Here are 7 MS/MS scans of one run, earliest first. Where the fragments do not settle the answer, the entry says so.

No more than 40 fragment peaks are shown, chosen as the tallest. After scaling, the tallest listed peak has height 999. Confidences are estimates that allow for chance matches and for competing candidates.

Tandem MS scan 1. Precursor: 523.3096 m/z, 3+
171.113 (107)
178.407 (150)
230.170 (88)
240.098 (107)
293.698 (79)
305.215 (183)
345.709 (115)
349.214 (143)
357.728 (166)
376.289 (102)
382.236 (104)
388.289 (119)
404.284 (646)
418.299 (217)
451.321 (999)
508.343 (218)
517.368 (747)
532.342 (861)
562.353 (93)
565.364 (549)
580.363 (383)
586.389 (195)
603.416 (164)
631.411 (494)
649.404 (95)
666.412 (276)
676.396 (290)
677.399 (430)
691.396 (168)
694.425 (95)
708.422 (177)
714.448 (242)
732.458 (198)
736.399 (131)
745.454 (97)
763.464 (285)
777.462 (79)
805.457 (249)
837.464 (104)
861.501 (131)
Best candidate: (tmtpro)-VLC(cam)QPTGGK(tmtpro)
Match confidence: confident, 99%
Fragment annotation:
m/z 305.215: whole tag
m/z 376.289: a1
m/z 382.236: y5++
m/z 404.284: b1
m/z 451.321: y1
m/z 508.343: y2
m/z 517.368: b2
m/z 565.364: y3
m/z 649.404: a3
m/z 666.412: y4
m/z 677.399: b3
m/z 745.454: y5-H2O
m/z 763.464: y5
m/z 777.462: a4
m/z 805.457: b4

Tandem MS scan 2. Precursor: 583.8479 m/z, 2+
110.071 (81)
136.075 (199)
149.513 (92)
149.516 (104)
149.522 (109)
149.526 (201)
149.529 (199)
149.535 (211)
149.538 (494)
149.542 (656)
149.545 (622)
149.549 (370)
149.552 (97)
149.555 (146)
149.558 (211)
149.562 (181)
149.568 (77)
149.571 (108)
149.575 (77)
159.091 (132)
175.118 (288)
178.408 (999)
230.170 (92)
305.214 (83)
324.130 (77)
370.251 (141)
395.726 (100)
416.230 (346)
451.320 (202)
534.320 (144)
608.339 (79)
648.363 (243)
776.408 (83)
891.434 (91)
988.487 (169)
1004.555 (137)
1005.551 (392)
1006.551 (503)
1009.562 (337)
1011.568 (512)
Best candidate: (tmtpro)-MATVTALR
Match confidence: doubtful, 30%
Fragment annotation:
m/z 175.118: y1
m/z 305.214: whole tag
m/z 608.339: b3

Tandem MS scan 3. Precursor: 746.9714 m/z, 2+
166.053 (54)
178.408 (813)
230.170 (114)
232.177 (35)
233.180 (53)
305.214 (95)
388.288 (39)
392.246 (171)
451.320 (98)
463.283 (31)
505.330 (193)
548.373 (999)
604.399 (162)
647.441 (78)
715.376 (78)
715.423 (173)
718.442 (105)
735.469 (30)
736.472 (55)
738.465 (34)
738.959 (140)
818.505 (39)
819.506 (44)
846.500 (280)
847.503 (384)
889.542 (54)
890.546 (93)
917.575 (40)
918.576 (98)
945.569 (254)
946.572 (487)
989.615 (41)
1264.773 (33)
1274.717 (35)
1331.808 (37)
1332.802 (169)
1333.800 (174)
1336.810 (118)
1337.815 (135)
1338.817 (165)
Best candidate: (tmtpro)-SLVNQVPK(tmtpro)
Match confidence: confident, 99%
Protein: Eukaryotic translation initiation factor 3 subunit F (EIF3F, O00303)
Fragment annotation:
m/z 305.214: whole tag
m/z 392.246: b1
m/z 451.320: y1
m/z 505.330: b2
m/z 548.373: y2
m/z 604.399: b3
m/z 647.441: y3
m/z 718.442: b4
m/z 818.505: a5
m/z 846.500: b5
m/z 889.542: y5
m/z 917.575: a6
m/z 945.569: b6

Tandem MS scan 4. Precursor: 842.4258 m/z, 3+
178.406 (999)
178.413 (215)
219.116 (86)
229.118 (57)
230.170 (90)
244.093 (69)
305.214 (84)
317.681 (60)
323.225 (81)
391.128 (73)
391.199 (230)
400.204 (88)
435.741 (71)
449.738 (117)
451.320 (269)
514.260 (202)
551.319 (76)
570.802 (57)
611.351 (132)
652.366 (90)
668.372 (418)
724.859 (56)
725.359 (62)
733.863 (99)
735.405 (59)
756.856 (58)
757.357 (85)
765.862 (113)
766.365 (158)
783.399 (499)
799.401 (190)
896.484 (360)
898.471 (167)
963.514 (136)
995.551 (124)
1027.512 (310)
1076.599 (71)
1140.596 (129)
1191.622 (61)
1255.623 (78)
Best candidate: (tmtpro)-M(diox)VTMVEIDQM(ox)VIDGC(cam)K(tmtpro)
Match confidence: tentative, 60%
Alternative assignments: (tmtpro)-MVTM(diox)VEIDQM(ox)VIDGC(cam)K(tmtpro) (doubtful, 25%)
The site of the modification is ambiguous.
Protein: Spermine synthase (SMS, P52788)
Fragment annotation under the best match:
m/z 229.118: int. VE
m/z 244.093: int. DQ
m/z 305.214: whole tag
m/z 391.128: int. DQM(ox)
m/z 451.320: y1
m/z 611.351: y2
m/z 783.399: y4
m/z 799.401: b4
m/z 896.484: y5
m/z 898.471: b5
m/z 995.551: y6
m/z 1027.512: b6
m/z 1140.596: b7
m/z 1255.623: b8

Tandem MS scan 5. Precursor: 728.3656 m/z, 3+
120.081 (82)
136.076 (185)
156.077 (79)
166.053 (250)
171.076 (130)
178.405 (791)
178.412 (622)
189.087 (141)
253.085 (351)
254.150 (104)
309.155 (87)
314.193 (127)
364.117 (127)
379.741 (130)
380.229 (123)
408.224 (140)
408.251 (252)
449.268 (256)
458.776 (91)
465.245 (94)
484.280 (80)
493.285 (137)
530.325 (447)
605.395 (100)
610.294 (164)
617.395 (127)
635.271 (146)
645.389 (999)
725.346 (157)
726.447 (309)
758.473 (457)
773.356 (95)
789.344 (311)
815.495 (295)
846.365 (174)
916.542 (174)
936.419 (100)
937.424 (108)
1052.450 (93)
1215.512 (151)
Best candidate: (tmtpro)-GPAPVLEYDYYGAYGSR as its M+1 isotope
Match confidence: fairly confident, 90%
Protein: Sarcosine dehydrogenase, mitochondrial (SARDH, Q9UL12)
Fragment annotation:
m/z 136.076: imm(Y)
m/z 530.325: b3
m/z 610.294: y6
m/z 726.447: b5
m/z 773.356: y7
m/z 936.419: y8
m/z 937.424: y8 isotope

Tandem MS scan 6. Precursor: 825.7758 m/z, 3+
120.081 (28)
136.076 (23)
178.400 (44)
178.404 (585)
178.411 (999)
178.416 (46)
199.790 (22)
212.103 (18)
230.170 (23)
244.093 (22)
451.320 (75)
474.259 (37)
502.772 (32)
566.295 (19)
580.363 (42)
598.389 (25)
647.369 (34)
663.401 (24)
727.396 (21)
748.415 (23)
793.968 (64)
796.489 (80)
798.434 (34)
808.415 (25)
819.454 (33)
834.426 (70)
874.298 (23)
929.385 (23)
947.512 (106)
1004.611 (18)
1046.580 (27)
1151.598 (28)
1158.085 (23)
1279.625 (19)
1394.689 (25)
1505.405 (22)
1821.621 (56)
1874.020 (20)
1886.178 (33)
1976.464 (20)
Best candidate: (tmtpro)-N(deam)NITAQGFQDIAVAM(ox)EK(tmtpro)
Match confidence: tentative, 55%
Alternative assignments: (tmtpro)-NN(deam)ITAQGFQDIAVAM(ox)EK(tmtpro) (tentative, 40%)
The site of the modification is ambiguous.
Protein: F-actin-uncapping protein LRRC16A (CARMIL1, Q5VZK9)
Fragment annotation under the best match:
m/z 120.081: imm(F)
m/z 451.320: y1
m/z 580.363: y2
m/z 647.369: b3
m/z 663.401: y3-CH4SO
m/z 727.396: y3
m/z 748.415: b4
m/z 798.434: y4
m/z 819.454: b5
m/z 947.512: b6
m/z 1151.598: b8
m/z 1394.689: b10

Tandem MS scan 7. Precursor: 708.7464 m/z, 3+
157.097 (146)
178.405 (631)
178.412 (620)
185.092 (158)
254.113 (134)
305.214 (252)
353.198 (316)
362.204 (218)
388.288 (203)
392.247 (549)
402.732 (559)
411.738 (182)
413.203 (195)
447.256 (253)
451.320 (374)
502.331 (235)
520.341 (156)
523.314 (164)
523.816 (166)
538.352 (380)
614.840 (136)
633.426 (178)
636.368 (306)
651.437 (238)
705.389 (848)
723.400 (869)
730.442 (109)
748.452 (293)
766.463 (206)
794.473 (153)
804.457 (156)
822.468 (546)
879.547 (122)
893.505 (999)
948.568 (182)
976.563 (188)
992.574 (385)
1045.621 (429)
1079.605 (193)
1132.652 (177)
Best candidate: no confident match

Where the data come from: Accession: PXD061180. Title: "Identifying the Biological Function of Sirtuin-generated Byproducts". Taxon: Homo sapiens. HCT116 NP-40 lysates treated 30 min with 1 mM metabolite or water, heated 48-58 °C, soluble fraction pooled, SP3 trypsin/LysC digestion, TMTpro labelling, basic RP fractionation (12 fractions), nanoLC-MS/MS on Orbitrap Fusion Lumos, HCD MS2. Experimental condition: strain: HCT116; material: cell lysate; extract: soluble fraction after 48-58 °C heat gradient; multiplexed treatments: water control, O-acetyl-ADP-ribose, ADP-ribose, nicotinamide, NAD, AMP (1 mM each). Digestion of the proteins employed trypsin. The peptide ions were fragmented by HCD; the mass spectrometer was Orbitrap Fusion Lumos.